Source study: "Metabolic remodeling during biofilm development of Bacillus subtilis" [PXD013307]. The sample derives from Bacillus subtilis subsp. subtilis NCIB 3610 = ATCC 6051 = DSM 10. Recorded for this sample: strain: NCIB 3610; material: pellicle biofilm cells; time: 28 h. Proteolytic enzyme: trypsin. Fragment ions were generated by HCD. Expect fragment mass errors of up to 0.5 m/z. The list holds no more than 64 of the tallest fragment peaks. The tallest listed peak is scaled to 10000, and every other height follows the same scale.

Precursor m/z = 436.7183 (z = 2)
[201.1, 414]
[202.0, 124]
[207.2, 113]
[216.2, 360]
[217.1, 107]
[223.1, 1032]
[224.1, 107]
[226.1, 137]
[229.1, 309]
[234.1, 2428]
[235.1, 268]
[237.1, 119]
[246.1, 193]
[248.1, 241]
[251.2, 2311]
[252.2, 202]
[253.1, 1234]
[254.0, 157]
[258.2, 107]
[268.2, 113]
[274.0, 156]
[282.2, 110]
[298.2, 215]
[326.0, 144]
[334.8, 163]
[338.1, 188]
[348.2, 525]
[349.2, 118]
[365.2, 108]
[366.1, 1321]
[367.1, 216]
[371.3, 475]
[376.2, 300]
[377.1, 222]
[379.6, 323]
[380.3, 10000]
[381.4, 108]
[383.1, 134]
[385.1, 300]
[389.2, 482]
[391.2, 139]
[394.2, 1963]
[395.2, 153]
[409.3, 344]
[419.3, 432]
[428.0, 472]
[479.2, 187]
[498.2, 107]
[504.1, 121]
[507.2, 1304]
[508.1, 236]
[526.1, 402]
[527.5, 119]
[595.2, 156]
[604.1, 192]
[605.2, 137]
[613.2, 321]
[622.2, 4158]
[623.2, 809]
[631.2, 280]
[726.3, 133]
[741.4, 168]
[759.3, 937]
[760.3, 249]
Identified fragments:
  234.1 y2 +SK
  394.2 y3 +C(+57.02)
  507.2 y4 +I
  622.2 y5 +D
  759.3 y6 +H
  380.3 y6 2+
  251.2 b2 +IH
  366.1 b3 +D
  216.2 y2-H2O
  376.2 y3-H2O
  348.2 b3-H2O
  223.1 a2
  367.1 b3 isotope
  395.2 y3 isotope
  508.1 y4 isotope
  623.2 y5 isotope
  760.3 y6 isotope
Best hit: IHDIC(+57.02)SK (99%)
Elemental formula: C36H61N11O12S | Calculated mass: 871.4222 Da | Precursor mass error: -0.2 ppm | Backbone bonds with an ion: 5 of 6 | Source protein: Uncharacterized protein YxbA (yxbA, P46325) | Location: 48-54 | Neutral mass: 871.422 Da | Residues whose order the peaks leave open: S6-K7